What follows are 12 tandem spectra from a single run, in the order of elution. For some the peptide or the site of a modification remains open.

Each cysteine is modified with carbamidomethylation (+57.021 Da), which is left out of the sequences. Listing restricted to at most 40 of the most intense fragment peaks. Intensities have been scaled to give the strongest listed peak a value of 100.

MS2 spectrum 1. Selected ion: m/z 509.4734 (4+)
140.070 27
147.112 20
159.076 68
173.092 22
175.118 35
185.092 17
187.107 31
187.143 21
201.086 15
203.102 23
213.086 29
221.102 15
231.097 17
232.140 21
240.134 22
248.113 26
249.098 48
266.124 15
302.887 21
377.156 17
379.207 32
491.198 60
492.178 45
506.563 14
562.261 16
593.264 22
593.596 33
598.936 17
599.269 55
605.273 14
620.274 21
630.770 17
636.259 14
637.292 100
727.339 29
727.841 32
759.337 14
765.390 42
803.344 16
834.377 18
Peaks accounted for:
159.076: b2+
175.118: y1+
232.140: y2+
379.207: y3+
506.563: y12+++
630.770: y10++
637.292: y5+
727.339: y12-CH4SO++
727.841: y12-CH4SO++ isotope
759.337: y12++
765.390: y6+
Peptide candidates:
* SAETEKEM[+15.9949]ANM[+31.9898]KEEFGR: highly likely
Precursor error: -1.2 ppm; Cleavages seen: 8 of 16; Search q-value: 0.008; Observed mass: 2033.864 Da; Order not fixed by the main ion series: S1-A2, E3-E5, K6-E7, M8-M11

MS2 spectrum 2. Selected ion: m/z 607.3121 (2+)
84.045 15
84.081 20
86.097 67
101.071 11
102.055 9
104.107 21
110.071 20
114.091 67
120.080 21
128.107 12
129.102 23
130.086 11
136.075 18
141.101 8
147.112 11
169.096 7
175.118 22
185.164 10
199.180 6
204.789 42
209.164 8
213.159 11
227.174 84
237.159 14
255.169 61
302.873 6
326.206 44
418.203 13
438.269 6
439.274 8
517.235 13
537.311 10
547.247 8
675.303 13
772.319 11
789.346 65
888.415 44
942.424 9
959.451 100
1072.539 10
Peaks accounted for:
84.045: Imm-E-H2O
86.097: Imm-L/I
101.071: Imm-Q
102.055: Imm-E
114.091: a1+
175.118: y1+
227.174: a2+
237.159: b2-H2O+
255.169: b2+
326.206: b3+
418.203: y3+
547.247: y4+
675.303: y5+
772.319: y6-NH3+
789.346: y6+
888.415: y7+
942.424: y8-NH3+
959.451: y8+
1072.539: y9+
Peptide candidates:
* [+42.0106]-VLAVNQENER: highly likely
Precursor error: -0.2 ppm; Cleavages seen: 8 of 9; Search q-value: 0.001; Observed mass: 1212.610 Da; Order not fixed by the main ion series: N8-E9

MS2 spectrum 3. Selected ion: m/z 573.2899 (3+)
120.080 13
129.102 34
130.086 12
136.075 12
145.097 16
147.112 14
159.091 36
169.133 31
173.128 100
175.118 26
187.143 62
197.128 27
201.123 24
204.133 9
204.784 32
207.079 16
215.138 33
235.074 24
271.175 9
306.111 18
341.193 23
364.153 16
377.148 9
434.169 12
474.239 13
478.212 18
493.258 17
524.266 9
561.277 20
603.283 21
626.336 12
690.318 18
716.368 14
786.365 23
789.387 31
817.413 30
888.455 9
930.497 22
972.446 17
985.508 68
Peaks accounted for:
129.102: y1-H2O+
130.086: y1-NH3+
136.075: Imm-Y
147.112: y1+
169.133: int VP-CO
173.128: a2+
197.128: int VP
201.123: b2+
204.133: y2+
207.079: int M[+31.9898]A-CO
235.074: int M[+31.9898]A
306.111: int M[+31.9898]AA
341.193: y3+
364.153: b3+
377.148: int M[+31.9898]AAA
493.258: y9++
561.277: y5+
690.318: y6+
789.387: y7+
888.455: y8+
985.508: y9+
Peptide candidates:
* SIM[+31.9898]AAAGVPVVEGYHGK: highly likely
Precursor error: -1.5 ppm; Cleavages seen: 10 of 16; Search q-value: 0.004; Observed mass: 1716.848 Da; Order not fixed by the main ion series: S1-I2, A4-V8, G13-Y14

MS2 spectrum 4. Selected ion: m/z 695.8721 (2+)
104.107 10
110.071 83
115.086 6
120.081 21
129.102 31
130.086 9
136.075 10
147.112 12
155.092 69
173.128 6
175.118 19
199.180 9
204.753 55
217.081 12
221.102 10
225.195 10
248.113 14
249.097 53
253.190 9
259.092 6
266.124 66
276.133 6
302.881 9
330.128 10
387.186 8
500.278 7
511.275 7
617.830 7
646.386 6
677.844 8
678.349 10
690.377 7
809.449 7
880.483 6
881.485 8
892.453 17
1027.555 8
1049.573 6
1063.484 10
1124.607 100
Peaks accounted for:
110.071: Imm-H
120.081: Imm-F
136.075: Imm-Y
175.118: y1+
248.113: b2-H2O+
249.097: b2-NH3+
266.124: b2+
617.830: y11-H2O++
646.386: y6+
809.449: y7+
880.483: y8+
881.485: y8+ isotope
1027.555: y9+
1124.607: y10+
Peptide candidates:
* HQPFAYGTLTVR via the M+1 peak: highly likely
Cleavages seen: 6 of 11; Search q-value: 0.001; Observed mass: 1389.730 Da (M+1 peak); Order not fixed by the main ion series: H1-Q2, G7-V11

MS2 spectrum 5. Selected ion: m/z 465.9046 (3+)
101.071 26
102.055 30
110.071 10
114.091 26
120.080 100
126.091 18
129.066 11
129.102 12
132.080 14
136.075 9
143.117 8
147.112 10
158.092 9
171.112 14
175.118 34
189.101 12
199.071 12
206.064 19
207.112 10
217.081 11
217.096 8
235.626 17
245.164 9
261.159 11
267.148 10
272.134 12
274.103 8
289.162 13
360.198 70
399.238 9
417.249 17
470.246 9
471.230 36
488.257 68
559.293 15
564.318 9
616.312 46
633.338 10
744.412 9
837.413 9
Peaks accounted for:
101.071: Imm-Q
102.055: Imm-E
120.080: Imm-F
129.066: int GA
143.117: a1+
158.092: y1-NH3+
171.112: b1+
175.118: y1+
199.071: int SE-H2O
217.081: int SE
272.134: y2-NH3+
274.103: int SEG
289.162: y2+
360.198: y3+
399.238: b3-H2O+
417.249: b3+
470.246: y4-H2O+
471.230: y4-NH3+
488.257: y4+
559.293: y5+
564.318: b4+
616.312: y6+
633.338: b5-H2O+
837.413: b7+
Peptide candidates:
* [+42.0106]-KVFFSEGAQANR: highly likely
Precursor error: -1.6 ppm; Cleavages seen: 9 of 11; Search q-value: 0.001; Observed mass: 1394.692 Da; Order not fixed by the main ion series: V2-F3, S5-E6

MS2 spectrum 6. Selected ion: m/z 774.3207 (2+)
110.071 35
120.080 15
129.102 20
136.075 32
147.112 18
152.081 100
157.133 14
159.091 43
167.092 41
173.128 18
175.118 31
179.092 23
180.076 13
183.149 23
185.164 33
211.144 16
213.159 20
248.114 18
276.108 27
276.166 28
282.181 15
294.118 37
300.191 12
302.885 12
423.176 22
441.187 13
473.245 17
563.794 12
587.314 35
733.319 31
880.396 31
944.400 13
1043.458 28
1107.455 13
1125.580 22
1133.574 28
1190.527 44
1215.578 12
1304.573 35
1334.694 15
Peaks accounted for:
110.071: Imm-H
120.080: Imm-F
136.075: Imm-Y
152.081: a1+
175.118: y1+
180.076: b1+
276.108: b2-H2O+
276.166: y2+
294.118: b2+
423.176: b3-H2O+
441.187: b3+
880.396: y7-CH4SO+
944.400: y7+
1043.458: y8-CH4SO+
1107.455: y8+
1190.527: y9-CH4SO+
1304.573: y10-CH4SO+
Peptide candidates:
* [+42.0106]-HNFYFM[+15.9949]EMNTR: about even
* [+42.0106]-HNFYFMEM[+15.9949]NTR: about even
The doubt is over which residue is modified.
Observed mass: 1546.627 Da

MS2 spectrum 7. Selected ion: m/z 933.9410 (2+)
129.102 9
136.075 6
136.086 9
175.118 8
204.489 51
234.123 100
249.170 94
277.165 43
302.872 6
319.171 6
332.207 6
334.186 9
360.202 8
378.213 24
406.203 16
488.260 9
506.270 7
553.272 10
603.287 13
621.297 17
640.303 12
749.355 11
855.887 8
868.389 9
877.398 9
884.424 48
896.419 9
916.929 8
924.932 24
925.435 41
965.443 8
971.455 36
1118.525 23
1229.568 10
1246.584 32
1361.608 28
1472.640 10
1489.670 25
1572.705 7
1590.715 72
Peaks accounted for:
175.118: y1+
249.170: a2+
277.165: b2+
319.171: y3+
360.202: b3-H2O+
378.213: b3+
406.203: y4+
488.260: b4-H2O+
506.270: b4+
553.272: y5+
603.287: b5-H2O+
621.297: b5+
640.303: y6+
749.355: b6+
884.424: y8+
896.419: b7+
924.932: precursor-H2O++
925.435: precursor-H2O++ isotope
965.443: b8-H2O+
971.455: y9+
1118.525: y10+
1246.584: y11+
1361.608: y12+
1472.640: y13-NH3+
1489.670: y13+
1572.705: y14-H2O+
1590.715: y14+
Peptide candidates:
* [+26.0157]-LHTQDQFSPFSFSSGR: highly likely
Precursor error: -1.2 ppm; Cleavages seen: 12 of 15; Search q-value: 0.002; Observed mass: 1865.867 Da; Order not fixed by the main ion series: L1-H2, P9-F10, S14-G15

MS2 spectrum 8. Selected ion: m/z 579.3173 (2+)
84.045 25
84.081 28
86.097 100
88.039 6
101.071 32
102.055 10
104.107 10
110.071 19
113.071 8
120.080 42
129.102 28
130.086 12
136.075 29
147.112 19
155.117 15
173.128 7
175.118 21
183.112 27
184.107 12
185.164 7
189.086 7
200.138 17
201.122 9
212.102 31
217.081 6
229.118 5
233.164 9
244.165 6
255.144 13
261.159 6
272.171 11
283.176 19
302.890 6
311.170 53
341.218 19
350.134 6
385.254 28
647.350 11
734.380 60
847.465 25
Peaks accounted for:
84.045: Imm-Q-NH3
86.097: Imm-L/I
88.039: Imm-D
101.071: Imm-Q
120.080: Imm-F
155.117: a2+
173.128: int IS-CO
175.118: y1+
183.112: b2+
201.122: int IS
229.118: int DL
255.144: y2-NH3+
272.171: y2+
283.176: a3+
311.170: b3+
350.134: int SFD
385.254: y3+
647.350: y5+
734.380: y6+
847.465: y7+
Peptide candidates:
* [+26.0157]-VGQISFDLPR: highly likely
Precursor error: -3.5 ppm; Cleavages seen: 7 of 9; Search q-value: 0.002; Observed mass: 1156.620 Da; Order not fixed by the main ion series: V1-G2, F6-D7

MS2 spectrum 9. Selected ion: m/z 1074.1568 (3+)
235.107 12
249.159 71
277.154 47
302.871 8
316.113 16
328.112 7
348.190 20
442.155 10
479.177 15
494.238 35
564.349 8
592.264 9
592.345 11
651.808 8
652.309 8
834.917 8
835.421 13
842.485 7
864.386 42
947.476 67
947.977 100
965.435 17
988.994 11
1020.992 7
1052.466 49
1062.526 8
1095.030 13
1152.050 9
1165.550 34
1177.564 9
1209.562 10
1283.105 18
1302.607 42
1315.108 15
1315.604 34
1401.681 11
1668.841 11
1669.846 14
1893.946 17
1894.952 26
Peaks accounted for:
235.107: int YA
249.159: a2+
277.154: b2+
316.113: int AED
328.112: int DPD
348.190: b3+
442.155: int DPDN
479.177: int YAED
494.238: y4+
592.264: b5+
651.808: y12++
652.309: y12++ isotope
834.917: y16++
835.421: y16++ isotope
864.386: y8+
947.476: y19++
947.977: y19++ isotope
965.435: y9+
988.994: y20-CH4SO++
1020.992: y20++
1052.466: y10+
1152.050: y22++
1165.550: y11+
1283.105: y25-CH4SO++
1302.607: y12+
1315.108: y25++
1315.604: y25++ isotope
1401.681: y13+
1668.841: y16+
1669.846: y16+ isotope
1893.946: y19+
1894.952: y19+ isotope
Peptide candidates:
* IYAEDPDNN[+0.9840]FM[+15.9949]PGAGPLVHLSTPSADMSTR: about even
* IYAEDPDN[+0.9840]NFM[+15.9949]PGAGPLVHLSTPSADMSTR: less likely
The doubt is over which residue is modified.
Observed mass: 3219.449 Da

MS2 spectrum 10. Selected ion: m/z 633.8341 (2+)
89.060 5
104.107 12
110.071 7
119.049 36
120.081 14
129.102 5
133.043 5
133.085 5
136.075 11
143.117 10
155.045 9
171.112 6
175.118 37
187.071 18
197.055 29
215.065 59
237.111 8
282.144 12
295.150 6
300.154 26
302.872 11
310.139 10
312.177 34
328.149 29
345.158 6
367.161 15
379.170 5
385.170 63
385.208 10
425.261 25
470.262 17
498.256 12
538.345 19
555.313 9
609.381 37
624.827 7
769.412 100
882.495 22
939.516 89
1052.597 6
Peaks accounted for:
110.071: Imm-H
133.043: Imm-C(cam)
143.117: int GL-CO
171.112: int GL
175.118: y1+
187.071: a2+
197.055: b2-H2O+
215.065: b2+
295.150: y2-NH3+
300.154: a3+
310.139: b3-H2O+
312.177: y2+
328.149: b3+
345.158: int LCA
367.161: b4-H2O+
385.170: b4+
385.208: y6++
425.261: y3+
470.262: y8++
498.256: b5+
538.345: y4+
555.313: y10++
609.381: y5+
624.827: precursor-H2O++
769.412: y6+
882.495: y7+
939.516: y8+
1052.597: y9+
Peptide candidates:
* [+42.0106]-DGLGLCALIHR: highly likely
Precursor error: -1.1 ppm; Cleavages seen: 10 of 10; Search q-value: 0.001; Observed mass: 1265.654 Da; Order not fixed by the main ion series: none

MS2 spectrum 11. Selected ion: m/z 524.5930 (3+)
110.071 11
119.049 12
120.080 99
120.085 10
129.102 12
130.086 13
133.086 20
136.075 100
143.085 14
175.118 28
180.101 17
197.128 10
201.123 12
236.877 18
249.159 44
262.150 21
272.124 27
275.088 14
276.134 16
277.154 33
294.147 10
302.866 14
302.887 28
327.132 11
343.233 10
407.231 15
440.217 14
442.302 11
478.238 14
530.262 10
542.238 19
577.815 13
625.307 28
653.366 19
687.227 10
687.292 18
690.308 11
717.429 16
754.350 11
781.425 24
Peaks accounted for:
120.080: Imm-F
136.075: Imm-Y
175.118: y1+
201.123: int LS
249.159: a2+
277.154: b2+
327.132: int YY
440.217: b3+
478.238: y4-CH4SO+
542.238: y4+
625.307: y5-CH4SO+
754.350: y6-CH4SO+
Peptide candidates:
* IYYLSLEFYM[+15.9949]GR via the M+1 peak: less likely
Observed mass: 1570.757 Da (M+1 peak)

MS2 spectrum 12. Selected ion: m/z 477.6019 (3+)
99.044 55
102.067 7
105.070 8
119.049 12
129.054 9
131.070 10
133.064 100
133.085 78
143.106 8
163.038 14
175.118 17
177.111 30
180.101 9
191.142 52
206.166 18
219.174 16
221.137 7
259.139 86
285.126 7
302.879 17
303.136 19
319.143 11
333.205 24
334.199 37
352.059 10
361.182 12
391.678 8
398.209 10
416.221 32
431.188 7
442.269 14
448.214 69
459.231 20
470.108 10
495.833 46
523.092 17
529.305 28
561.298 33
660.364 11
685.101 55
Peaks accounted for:
175.118: y1+
285.126: b2-H2O+
303.136: b2+
361.182: y3+
398.209: b3-H2O+
416.221: b3+
431.188: y4-NH3+
448.214: y4+
529.305: b4+
561.298: y5+
660.364: y6+
Peptide candidates:
* [+42.0106]-LM[+15.9949]LLLEVISGER: highly likely
Precursor error: -0.8 ppm; Cleavages seen: 8 of 11; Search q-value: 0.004; Observed mass: 1429.784 Da; Order not fixed by the main ion series: L1-M2, L5-E6, G10-E11

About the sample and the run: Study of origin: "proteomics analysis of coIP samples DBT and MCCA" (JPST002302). Species: Mus musculus. Sample details: genotype: wild type; treatment: anti-MCCA antibody pull-down. Enzymatic digestion was performed using trypsin. Mass spectrometer: Q Exactive. Fragmentation method: HCD.